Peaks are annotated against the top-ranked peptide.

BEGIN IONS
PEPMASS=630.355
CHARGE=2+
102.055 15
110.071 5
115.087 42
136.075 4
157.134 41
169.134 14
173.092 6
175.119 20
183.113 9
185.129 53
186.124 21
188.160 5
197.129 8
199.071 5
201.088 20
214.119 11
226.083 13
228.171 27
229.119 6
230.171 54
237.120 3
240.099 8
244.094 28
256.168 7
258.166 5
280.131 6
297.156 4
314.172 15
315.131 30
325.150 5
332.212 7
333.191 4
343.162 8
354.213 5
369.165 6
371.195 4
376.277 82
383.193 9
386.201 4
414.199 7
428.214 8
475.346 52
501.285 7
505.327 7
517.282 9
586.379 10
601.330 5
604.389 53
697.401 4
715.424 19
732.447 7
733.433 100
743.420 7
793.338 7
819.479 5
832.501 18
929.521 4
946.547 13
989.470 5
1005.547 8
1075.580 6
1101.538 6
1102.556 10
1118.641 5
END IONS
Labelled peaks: y1 +K(+229.16) = 376.277 | y2 +V = 475.346 | y3 +E = 604.389 | y4 +E = 733.433 | y5 +V = 832.501 | y6 +N = 946.547 | y7 +E = 1075.580 | b2 +IA = 185.129 | b3 +E = 314.172 | b4 +N = 428.214 | y3-H2O = 586.379 | y4-H2O = 715.424 | y6-NH3 = 929.521 | a2 = 157.134 | AE-CO internal = 173.092 | NV-CO internal = 186.124 | AE internal = 201.088 | NV internal = 214.119 | EN-H2O internal = 226.083 | VE internal = 229.119 | EN internal = 244.094 | AEN internal = 315.131 | ENV-H2O internal = 325.150 | ENV internal = 343.162 | AENV internal = 414.199 | imm(E) = 102.055 | intact tag = 230.171
Sequence: IAENVEEVK(+229.16), confident
Modifications: a TMT 6/10/11-plex tag on K9; Formula: C52[13C]4H95N12[15N]O19; Bond coverage: 7 of 8; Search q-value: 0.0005; Source protein: Syntaxin-1A (Stx1a, O35526); Position in protein: 47-55

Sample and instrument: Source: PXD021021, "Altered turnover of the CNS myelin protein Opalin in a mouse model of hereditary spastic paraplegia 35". The sample originates from Mus musculus. Myelin purified from brain by sucrose gradient; acetone precipitation, DTT reduction, acrylamide alkylation, trypsin digestion, TMTsixplex labelling, OFFGEL fractionation (12 fractions), StageTip desalting; Easy-nLC C18 60 min gradient, Orbitrap Velos HCD top10. Experimental condition: material: brain myelin; mixed conditions: wild type and FA2H knockout at 6, 13 and 17 months. The peptides result from digestion with trypsin. Mass spectrometer: LTQ Orbitrap Velos. Fragment m/z values are singly charged equivalents where a charge could be assigned, and as recorded otherwise.